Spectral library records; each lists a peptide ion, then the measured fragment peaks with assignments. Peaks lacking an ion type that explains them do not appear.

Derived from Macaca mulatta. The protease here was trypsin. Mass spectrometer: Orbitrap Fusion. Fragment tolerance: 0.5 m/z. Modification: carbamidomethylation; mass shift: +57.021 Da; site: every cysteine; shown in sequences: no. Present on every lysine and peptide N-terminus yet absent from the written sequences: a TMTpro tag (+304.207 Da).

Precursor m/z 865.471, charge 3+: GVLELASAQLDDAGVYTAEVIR
(387.38,9)[y(3)] (516.33,40)[y(4)] (517.37,9)[y(4) isotope] (587.37,32)[y(5)] (643.89,42)[b(10) 2+]
(688.40,42)[y(6)] (689.36,12)[y(6) isotope] (701.25,12)[b(11) 2+] (703.47,23)[b(4)] (758.87,12)[b(12) 2+]
(775.49,9)[y(14) 2+] (785.34,11)[b(13)-H2O 2+] (794.40,46)[b(13) 2+] (813.90,9)[b(14)-H2O 2+] (816.41,16)[b(5)]
(822.89,38)[b(14) 2+] (851.43,100)[y(7)] (852.39,38)[y(7) isotope] (872.49,35)[b(15) 2+] (887.53,43)[b(6)]
(888.48,11)[b(6) isotope] (950.52,16)[y(8)] (953.96,27)[b(16) 2+] (974.60,13)[b(7)] (975.54,8)[b(7) isotope]
(995.56,8)[b(17)-H2O 2+] (1004.51,17)[b(17) 2+] (1007.53,65)[y(9)] (1008.56,24)[y(9) isotope] (1027.57,10)[b(8)-H2O]
(1031.02,50)[b(18)-H2O 2+] (1045.57,28)[b(8)] (1046.60,7)[b(8) isotope] (1078.52,8)[y(10)] (1104.52,12)[b(19) 2+]
(1154.11,32)[b(20) 2+] (1173.65,21)[b(9)] (1210.64,36)[b(21) 2+] (1308.61,20)[y(12)] (1309.67,12)[y(12) isotope]
(1743.87,7)[b(15)]
Posterior probability: 0.99

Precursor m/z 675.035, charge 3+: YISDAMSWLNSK
(451.34,41)[y(1)] (452.27,10)[y(1) isotope] (476.30,8)[y(5) 2+] (493.23,9)[b(6) 2+] (527.77,10)[b(7)-H2O 2+]
(536.76,10)[b(7) 2+] (538.36,46)[y(2)] (539.32,6)[y(2) isotope] (620.78,88)[y(8) 2+ or b(8)-H2O 2+] (629.75,22)[b(8) 2+]
(634.34,23)[y(3)-H2O] (635.33,45)[y(3)-NH3] (636.38,12)[y(3)-NH3 isotope] (652.41,100)[y(3)] (653.34,28)[y(3) isotope]
(686.36,56)[b(9) 2+] (743.34,7)[b(10) 2+] (747.45,6)[y(4)-H2O] (765.47,21)[y(4)] (766.30,11)[y(4) isotope]
(786.90,40)[b(11) 2+] (854.44,8)[b(5)] (985.46,19)[b(6)] (986.32,12)[b(6) isotope] (1072.53,23)[b(7)]
(1073.48,10)[b(7) isotope]
Posterior probability: 0.99

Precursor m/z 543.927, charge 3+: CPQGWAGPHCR
(335.13,12)[y(2)] (349.15,11)[y(6) 2+] (442.08,15)[y(7) 2+] (465.22,57)[b(1)] (466.24,10)[b(1) isotope]
(467.17,39)[b(5) 2+] (470.70,14)[y(8) 2+] (502.74,19)[b(6) 2+] (531.27,14)[b(7) 2+] (538.19,88)[prec-H2O 3+]
(569.21,37)[y(4)] (570.08,14)[y(4) isotope] (583.27,11)[y(10) 2+] (626.28,100)[y(5)] (627.29,35)[y(5) isotope]
(648.28,18)[b(9) 2+] (690.38,38)[b(3)] (691.25,16)[b(3) isotope] (697.30,63)[y(6)] (698.28,37)[y(6) isotope]
(728.38,10)[b(10) 2+] (747.32,64)[b(4)] (748.33,33)[b(4) isotope] (940.36,19)[y(8)]
Posterior probability: 0.99

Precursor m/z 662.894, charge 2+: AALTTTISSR
(332.20,10)[y(3)-NH3] (348.27,9)[a(1)] (376.27,44)[b(1)] (447.26,38)[b(2)] (532.31,9)[a(3)]
(560.46,43)[b(3)] (563.27,11)[y(5)] (653.89,84)[prec-H2O 2+] (744.56,12)[b(5)-H2O] (762.51,19)[b(5)]
(765.44,47)[y(7)] (766.41,9)[y(7) isotope] (845.55,23)[b(6)-H2O] (846.41,9)[b(6)-H2O isotope] (863.50,25)[b(6)]
(878.49,52)[y(8)] (879.50,10)[y(8) isotope] (949.57,100)[y(9)] (950.51,31)[y(9) isotope] (958.55,35)[b(7)-H2O]
(976.59,23)[b(7)] (1063.62,17)[b(8)] (1132.62,16)[b(9)-H2O] (1150.60,10)[b(9)]
Posterior probability: 0.99

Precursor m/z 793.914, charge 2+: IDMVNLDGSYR
(482.23,86)[y(4)] (483.14,7)[y(4) isotope] (533.23,32)[b(2)] (664.38,9)[b(3)] (763.38,11)[b(4)]
(784.84,12)[prec-H2O 2+] (824.25,5)[y(7)] (877.38,6)[b(5)] (990.50,5)[b(6)] (1054.45,32)[y(9)]
(1055.53,12)[y(9) isotope] (1105.51,100)[b(7)] (1106.52,11)[b(7) isotope] (1169.48,22)[y(10)] (1412.57,5)[b(10)]
(1413.62,5)[b(10) isotope]
Posterior probability: 0.99